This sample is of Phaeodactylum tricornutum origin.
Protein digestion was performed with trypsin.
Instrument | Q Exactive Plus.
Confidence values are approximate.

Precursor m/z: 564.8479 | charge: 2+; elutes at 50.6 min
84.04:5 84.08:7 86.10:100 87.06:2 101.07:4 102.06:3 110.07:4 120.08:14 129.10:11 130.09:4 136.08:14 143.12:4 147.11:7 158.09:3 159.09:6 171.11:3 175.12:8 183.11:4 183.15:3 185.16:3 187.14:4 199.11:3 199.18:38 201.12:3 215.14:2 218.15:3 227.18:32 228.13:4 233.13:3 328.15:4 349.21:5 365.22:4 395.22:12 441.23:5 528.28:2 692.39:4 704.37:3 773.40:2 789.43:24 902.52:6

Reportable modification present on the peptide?
Nope.

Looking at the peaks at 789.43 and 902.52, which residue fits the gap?
The spacing of 113.09 matches leucine or isoleucine (L/I), whose residue mass is 113.08.

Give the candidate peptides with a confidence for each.
LIIPTELTTK (confidence 99%)

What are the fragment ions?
{"84.04": "immonium E-H2O", "84.08": "immonium K-NH3", "86.10": "immonium L/I", "102.06": "immonium E", "129.10": "y1-H2O", "130.09": "y1-NH3", "147.11": "y1", "171.11": "int PT-CO", "187.14": "int LT-CO", "199.11": "int PT", "199.18": "a2", "215.14": "int LT", "227.18": "b2", "328.15": "int PTE", "349.21": "y3", "395.22": "y7++", "441.23": "int IPTE", "692.39": "y6", "789.43": "y7", "902.52": "y8"}

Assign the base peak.
m/z 86.10 represents immonium L/I, namely the immonium ion of leucine or isoleucine.

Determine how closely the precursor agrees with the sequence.
Using the theoretical m/z of 564.8474, one obtains an error of +0.9 ppm.

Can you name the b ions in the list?
b2.

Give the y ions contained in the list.
y1, y3, y6, y7 and y8.